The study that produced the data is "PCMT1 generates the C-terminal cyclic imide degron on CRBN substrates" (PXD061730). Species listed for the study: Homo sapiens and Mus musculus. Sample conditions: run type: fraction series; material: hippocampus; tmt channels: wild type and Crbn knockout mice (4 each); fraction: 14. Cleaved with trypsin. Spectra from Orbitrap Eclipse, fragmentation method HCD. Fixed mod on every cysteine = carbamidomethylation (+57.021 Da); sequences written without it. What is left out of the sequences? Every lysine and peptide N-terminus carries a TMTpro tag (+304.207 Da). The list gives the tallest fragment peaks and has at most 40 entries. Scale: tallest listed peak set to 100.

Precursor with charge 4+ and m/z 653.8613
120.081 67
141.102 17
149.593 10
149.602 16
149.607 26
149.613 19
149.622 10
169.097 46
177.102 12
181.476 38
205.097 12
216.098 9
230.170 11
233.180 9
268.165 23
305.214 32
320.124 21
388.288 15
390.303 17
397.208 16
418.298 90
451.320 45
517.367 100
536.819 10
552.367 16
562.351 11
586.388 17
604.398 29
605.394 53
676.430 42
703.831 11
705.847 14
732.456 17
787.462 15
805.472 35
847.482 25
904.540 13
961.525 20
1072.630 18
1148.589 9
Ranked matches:
  LVSQDNFGFDLPAVEAAT[-18.0106]K 0.45
  something unlisted 0.55
Peak assignments: 120.081 = F immonium | 141.102 = PA-CO internal | 169.097 = PA internal | 177.102 = FG-CO internal | 205.097 = FG internal | 216.098 = SQ internal | 268.165 = PAV internal | 305.214 = cleaved tag | 320.124 = GFD internal | 390.303 = a1 | 397.208 = DLPA internal | 418.298 = b1 | 451.320 = y1 | 517.367 = b2 | 536.819 = y8^2 | 586.388 = b3-H2O | 604.398 = b3 | 605.394 = y3 | 676.430 = y4 | 732.456 = b4 | 787.462 = y5-H2O | 805.472 = y5 | 847.482 = b5 | 904.540 = y6 | 961.525 = b6 | 1072.630 = y8 | 1148.589 = b8-NH3